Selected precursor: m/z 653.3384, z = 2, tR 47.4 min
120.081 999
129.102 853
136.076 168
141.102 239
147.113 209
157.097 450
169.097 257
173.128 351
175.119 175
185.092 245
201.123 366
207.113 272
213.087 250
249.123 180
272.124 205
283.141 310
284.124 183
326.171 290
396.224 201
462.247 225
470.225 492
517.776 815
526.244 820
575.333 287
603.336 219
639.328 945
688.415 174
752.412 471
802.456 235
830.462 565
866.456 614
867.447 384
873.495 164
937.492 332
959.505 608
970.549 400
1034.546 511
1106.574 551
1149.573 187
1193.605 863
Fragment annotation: 175.119 = y1 +R; 526.244 = y4 +GM(+15.99)F; 639.328 = y5 +L; 752.412 = y6 +L; 866.456 = y7 +N; 937.492 = y8 +A; 1034.546 = y9 +P; 517.776 = y9²⁺; 1149.573 = y10 +D; 157.097 = b2 +GV; 272.124 = b3 +D; 462.247 = y4-CH4SO; 575.333 = y5-CH4SO; 688.415 = y6-CH4SO; 802.456 = y7-CH4SO; 873.495 = y8-CH4SO; 970.549 = y9-CH4SO; 129.102 = a2; 141.102 = int. PA-CO; 169.097 = int. PA; 185.092 = int. DP-CO; 213.087 = int. DP; 283.141 = int. PAN; 284.124 = int. DPA; 396.224 = int. PANL; 120.081 = F immonium
Leading candidate: GVDPANLLGM(+15.99)FR, 0.90
Elemental formula: C57H92N16O17S
Error: +5.8 ppm
Cleavages seen: 8 of 11
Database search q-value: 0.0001
Measured neutral mass: 1304.662 Da
Probably mixed in: ISFENLDEVLK (2+, m/z 653.85): 147.113 = y1; 201.123 = b2; 603.336 = y5; 830.462 = y7; 959.505 = y8; 1106.574 = y9; 1193.605 = y10

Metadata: For digestion, trypsin was used. Peptides were fragmented with HCD and the spectra were recorded on Orbitrap Exploris 480.